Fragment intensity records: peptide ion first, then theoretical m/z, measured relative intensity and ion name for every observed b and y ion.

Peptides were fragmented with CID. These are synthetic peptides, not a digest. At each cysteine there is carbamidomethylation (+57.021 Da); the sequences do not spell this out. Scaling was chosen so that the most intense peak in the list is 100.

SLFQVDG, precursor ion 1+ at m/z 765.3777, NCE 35
348.192  6 (b3)
418.193  9 (y4)
476.250  23 (b4)
565.262  20 (y5)
575.319  100 (b5)
690.346  53 (b6)

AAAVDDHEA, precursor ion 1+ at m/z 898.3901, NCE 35
356.156  10 (y3)
471.183  7 (y4)
543.241  1 (b6)
586.210  11 (y5)
680.300  38 (b7)
685.279  10 (y6)
756.316  14 (y7)
809.342  100 (b8)
827.353  7 (y8)

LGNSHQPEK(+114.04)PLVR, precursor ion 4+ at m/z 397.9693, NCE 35
171.113  3 (b2)
175.119  4 (y1)
242.666  12 (y4++)
255.127  1 (b5++)
274.187  9 (y2)
319.156  4 (b6++)
360.877  1 (y8+++)
363.735  10 (y5++)
367.683  2 (b7++)
369.184  64 (b9+++)
372.188  1 (b4)
387.271  4 (y3)
428.256  1 (y6++)
432.204  4 (b8++)
435.574  4 (y10+++)
439.230  9 (b11+++)
472.253  2 (b12+++)
473.588  26 (y11+++)
476.782  15 (y7++)
484.324  34 (y4)
492.595  100 (y12+++)
509.247  2 (b5)
540.812  1 (y8++)
553.273  3 (b9++)
637.305  1 (b6)

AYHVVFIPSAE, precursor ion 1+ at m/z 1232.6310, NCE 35
372.167  1 (b3)
471.235  5 (b4)
570.303  9 (b5)
717.372  29 (b6)
830.456  100 (b7)
927.509  2 (b8)
998.531  3 (y9)
1014.541  1 (b9)
1085.578  10 (b10)

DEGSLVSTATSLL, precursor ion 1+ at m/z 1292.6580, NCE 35
601.283  7 (b6)
605.350  5 (y6)
688.315  7 (b7)
692.383  12 (y7)
789.362  7 (b8)
791.451  9 (y8)
860.400  30 (b9)
904.535  2 (y9)
961.447  30 (b10)
991.567  5 (y10)
1048.479  35 (b11)
1161.563  100 (b12)

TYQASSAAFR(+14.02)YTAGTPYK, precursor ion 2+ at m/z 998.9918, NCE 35
310.176  2 (y2)
393.177  3 (b3)
407.229  54 (y3)
464.214  5 (b4)
508.277  5 (y4)
549.272  2 (b10++)
565.298  10 (y5)
609.319  2 (y10++)
636.335  9 (y6)
644.838  3 (y11++)
680.356  1 (y12++)
709.315  1 (b7)
716.846  2 (b13++)
723.872  3 (y13++)
737.383  11 (y7)
745.357  4 (b14++)
767.388  9 (y14++)
780.352  1 (b8)
795.881  3 (b15++)
802.907  13 (y15++)
844.407  3 (b16++)
866.936  21 (y16++)
900.446  14 (y8)
925.939  9 (b17++)
927.421  2 (b9)
948.468  6 (y17++)
1070.563  10 (y9)
1097.537  12 (b10)
1217.631  8 (y10)
1260.601  11 (b11)
1288.668  15 (y11)
1359.706  14 (y12)
1361.648  20 (b12)
1432.686  29 (b13)
1446.738  8 (y13)
1489.707  15 (b14)
1533.770  15 (y14)
1590.755  100 (b15)
1604.807  6 (y15)
1850.871  5 (b17)

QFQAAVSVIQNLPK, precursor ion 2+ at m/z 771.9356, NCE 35
244.166  13 (y2)
276.134  3 (b2)
357.250  5 (y3)
404.193  7 (b3)
471.293  12 (y4)
475.230  4 (b4)
546.267  9 (b5)
599.351  21 (y5)
634.372  3 (y12++)
645.336  23 (b6)
707.906  2 (y13++)
712.435  40 (y6)
732.367  7 (b7)
811.504  17 (y7)
831.436  6 (b8)
898.536  100 (y8)
944.520  9 (b9)
997.604  45 (y9)
1068.641  21 (y10)
1072.579  5 (b10)
1139.678  17 (y11)
1186.621  5 (b11)
1267.737  10 (y12)
1299.706  24 (b12)

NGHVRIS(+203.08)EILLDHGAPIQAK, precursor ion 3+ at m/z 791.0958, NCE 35
278.676  1 (y5++)
282.654  4 (b5++)
309.131  1 (b3)
339.196  6 (b6++)
346.208  5 (y3)
408.199  1 (b4)
411.235  59 (y8++)
459.293  3 (y4)
468.749  20 (y9++)
484.251  2 (b7++)
525.291  11 (y10++)
548.773  12 (b8++)
556.345  50 (y5)
564.300  4 (b5)
581.833  8 (y11++)
605.315  10 (b9++)
627.382  19 (y6)
638.375  18 (y12++)
661.857  13 (b10++)
677.384  9 (b6)
684.404  79 (y7)
702.896  4 (y13++)
718.399  100 (b11++)
775.912  16 (b12++)
821.463  46 (y8)
844.442  26 (b13++)
872.952  9 (b14++)
904.494  5 (y15++)
908.471  32 (b15++)
936.490  48 (y9)
956.997  3 (b16++)
967.496  14 (b7)
982.544  67 (y16++)
1013.539  35 (b17++)
1032.078  10 (y17++)
1049.574  28 (y10)
1077.569  64 (b18++)
1096.538  12 (b8)
1100.608  2 (y18++)
1113.087  53 (b19++)
1162.658  14 (y11)
1209.622  9 (b9)
1275.742  3 (y12)
1322.706  9 (b10)
1435.790  9 (b11)
1550.817  23 (b12)

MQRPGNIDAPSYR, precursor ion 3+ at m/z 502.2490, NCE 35
260.106  11 (b2)
261.637  38 (y4++)
285.644  1 (b5++)
297.156  10 (y5++)
338.182  2 (y2)
342.666  15 (b6++)
354.669  2 (y6++)
399.208  81 (b7++)
411.211  4 (y7++)
416.207  15 (b3)
425.214  15 (y3)
456.721  72 (b8++)
468.233  1 (y8++)
492.240  45 (b9++)
522.267  100 (y4)
540.766  3 (b10++)
545.270  16 (y10++)
570.282  2 (b5)
593.304  45 (y5)
623.320  56 (y11++)
684.325  19 (b6)
687.350  51 (y12++)
708.331  75 (y6)
797.409  6 (b7)
821.415  3 (y7)
912.436  6 (b8)
983.473  10 (b9)

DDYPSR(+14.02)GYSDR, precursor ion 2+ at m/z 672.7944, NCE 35
476.236  2 (y8++)
557.767  100 (y9++)
597.263  3 (y5)
615.281  23 (y10++)
1170.470  8 (b10)

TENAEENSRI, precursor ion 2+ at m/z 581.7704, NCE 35
231.098  36 (b2)
288.203  5 (y2)
345.140  13 (b3)
375.235  12 (y3)
409.704  1 (y7++)
416.178  22 (b4)
466.725  28 (y8++)
489.278  30 (y4)
516.223  62 (b9++)
531.247  4 (y9++)
545.220  16 (b5)
618.321  51 (y5)
674.263  10 (b6)
747.363  52 (y6)
788.306  3 (b7)
818.400  29 (y7)
875.338  4 (b8)
932.443  100 (y8)
1031.439  4 (b9)